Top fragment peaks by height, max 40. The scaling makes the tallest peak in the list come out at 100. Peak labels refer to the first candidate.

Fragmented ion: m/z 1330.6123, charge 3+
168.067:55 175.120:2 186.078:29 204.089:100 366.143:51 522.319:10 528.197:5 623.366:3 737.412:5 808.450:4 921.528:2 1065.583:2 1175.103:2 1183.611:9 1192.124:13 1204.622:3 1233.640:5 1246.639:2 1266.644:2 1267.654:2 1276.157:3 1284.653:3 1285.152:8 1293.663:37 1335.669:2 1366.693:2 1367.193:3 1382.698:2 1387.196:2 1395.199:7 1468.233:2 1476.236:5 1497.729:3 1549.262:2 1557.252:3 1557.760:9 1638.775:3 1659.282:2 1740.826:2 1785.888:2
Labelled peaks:
168.067 → oxonium HexNAc-2H2O
175.120 → y1
186.078 → oxonium HexNAc-H2O
204.089 → oxonium HexNAc
366.143 → oxonium HexHexNAc
522.319 → y4
528.197 → oxonium Hex2HexNAc
623.366 → y5
737.412 → y6
808.450 → y7
921.528 → y8
1065.583 → y10
1192.124 → Y0^2
1204.622 → b12
1293.663 → Y1^2
1366.693 → Y1+Fuc^2
1367.193 → Y1+Fuc^2 M+1
1395.199 → Y2^2
1468.233 → Y2+Fuc^2
1476.236 → Y3^2
1557.252 → Y4^2
1557.760 → Y4^2 M+1
First choice: LGLGFNSISTVDN[+1606.5867]GSLANTPHLR, 90%
Modified residues: an N-glycan of composition HexNAc4Hex4Fuc1 on N13; Explained intensity: 86%; Cleavages seen: 8 of 22; Neutral mass: 3988.815 Da; Residues the ladder does not order: L1-D12, G14-S15, P20-L22

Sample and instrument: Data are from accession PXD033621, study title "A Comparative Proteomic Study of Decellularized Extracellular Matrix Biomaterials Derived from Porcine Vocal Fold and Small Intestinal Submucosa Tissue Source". Sample species: Sus scrofa. Cleaved with trypsin. Run on Orbitrap Fusion.